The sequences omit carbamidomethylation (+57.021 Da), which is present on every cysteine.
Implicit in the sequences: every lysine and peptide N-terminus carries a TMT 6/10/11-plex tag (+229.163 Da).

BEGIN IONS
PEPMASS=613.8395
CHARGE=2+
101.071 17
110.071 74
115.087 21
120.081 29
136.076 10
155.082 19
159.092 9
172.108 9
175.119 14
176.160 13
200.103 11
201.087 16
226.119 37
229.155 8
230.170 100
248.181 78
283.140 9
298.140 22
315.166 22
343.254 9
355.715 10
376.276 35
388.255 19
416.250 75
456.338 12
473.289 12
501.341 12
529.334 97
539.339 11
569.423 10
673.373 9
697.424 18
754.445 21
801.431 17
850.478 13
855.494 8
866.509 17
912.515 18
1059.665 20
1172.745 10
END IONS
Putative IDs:
1) WLPAGTGPQA 99%
Formula: C54[13C]4H88N13[15N]O15
Calculated mass: 1225.6658 Da
Precursor mass error: -1.1 ppm
Cleavages seen: 6 of 9
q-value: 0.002
Peptide ends: one end was not made by the enzyme
Fragment ions: 230.170 [tag ion] | 529.334 [b2] | 416.250 [b1] | 226.119 [internal-PAG] | 315.166 [y3] | 298.140 [y3-NH3] | 754.445 [b5] | 388.255 [a1] | 912.515 [b7] | 697.424 [b4] | 101.071 [Q immonium] | 201.087 [y2-NH3] | 501.341 [a2] | 200.103 [y2-H2O] | 159.092 [W immonium] | 283.140 [internal-GPQ] | 855.494 [b6]

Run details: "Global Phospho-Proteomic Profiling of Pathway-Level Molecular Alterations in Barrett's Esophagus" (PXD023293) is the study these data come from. The sample is from Homo sapiens. Experimental condition: material: esophageal biopsy; multiplexed: Barrett's esophagus, paired adjacent normal and non-Barrett's control biopsies. Proteins were cut into peptides with trypsin. Measured on Q Exactive HF-X. Fragment peaks have been charge-reduced to 1+ wherever their charge could be determined.